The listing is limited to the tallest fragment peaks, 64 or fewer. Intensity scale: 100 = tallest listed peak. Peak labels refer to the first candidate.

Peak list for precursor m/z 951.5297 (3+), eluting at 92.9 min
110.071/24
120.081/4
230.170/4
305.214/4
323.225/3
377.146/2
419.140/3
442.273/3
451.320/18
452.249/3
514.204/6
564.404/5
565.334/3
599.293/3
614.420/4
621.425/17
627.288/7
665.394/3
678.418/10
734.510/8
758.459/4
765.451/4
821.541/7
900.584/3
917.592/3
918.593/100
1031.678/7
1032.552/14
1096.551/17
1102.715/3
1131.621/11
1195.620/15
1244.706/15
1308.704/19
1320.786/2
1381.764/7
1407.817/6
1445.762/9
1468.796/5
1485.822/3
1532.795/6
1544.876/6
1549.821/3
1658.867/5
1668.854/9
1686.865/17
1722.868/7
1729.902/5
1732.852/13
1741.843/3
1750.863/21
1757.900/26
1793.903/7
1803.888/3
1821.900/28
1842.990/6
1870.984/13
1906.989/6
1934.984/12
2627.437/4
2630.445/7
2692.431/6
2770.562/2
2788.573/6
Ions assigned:
- 451.32: y1 +K(+304.21)
- 564.40: y2 +L
- 621.43: y3 +G
- 734.51: y4 +L
- 821.54: y5 +S
- 918.59: y6 +P
- 1031.68: y7 +I
- 1102.72: y8 +A
- 1320.79: y9 +W(+31.99)
- 1407.82: y10 +S
- 1544.88: y11 +H
- 452.25: b1 +(+304.21)-M(+15.99)
- 565.33: b2 +L
- 678.42: b3 +I
- 765.45: b4 +S
- 1096.55: b7 +SED
- 1195.62: b8 +V
- 1308.70: b9 +L
- 1445.76: b10 +H
- 1532.80: b11 +S
- 1750.86: b12 +W(+31.99)
- 1821.90: b13 +A
- 1934.98: b14 +I
- 900.58: y6-H2O
- 614.42: b3-CH4SO
- 1032.55: b7-CH4SO
- 1131.62: b8-CH4SO
- 1244.71: b9-CH4SO
- 1381.76: b10-CH4SO
- 1468.80: b11-CH4SO
- 1686.87: b12-CH4SO
- 1732.85: b12-H2O
- 1757.90: b13-CH4SO
- 1803.89: b13-H2O
- 1870.98: b14-CH4SO
- 1722.87: a12
- 1793.90: a13
- 1906.99: a14
- 377.15: int. SW(+31.99)A
- 419.14: int. SSED
- 514.20: int. HSW(+31.99)A
- 110.07: H immonium
- 305.21: whole tag
Candidates, best first:
* (+304.21)-M(+15.99)LISSEDVLHSW(+31.99)AIPSLGLK(+304.21) | 0.90
PTMs: a TMTpro tag on the N-terminus, oxidation on M1, dioxidation on W12 and a TMTpro tag on K20; Error: +0.8 ppm; Intensity explained: 84%; Species: Rattus norvegicus; Observed mass: 2851.567 Da

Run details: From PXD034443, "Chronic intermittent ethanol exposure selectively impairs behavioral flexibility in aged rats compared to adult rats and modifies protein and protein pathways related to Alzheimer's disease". The sample was prepared from Rattus norvegicus. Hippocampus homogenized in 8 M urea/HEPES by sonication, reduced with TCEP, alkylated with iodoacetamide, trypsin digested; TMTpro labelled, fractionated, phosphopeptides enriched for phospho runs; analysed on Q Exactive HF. Experimental condition: material: hippocampus; time: aged (70 weeks old at start); tmt mix: ethanol gavage and water gavage rats; fraction: 19. The peptides result from digestion with trypsin. The data come from Q Exactive HF.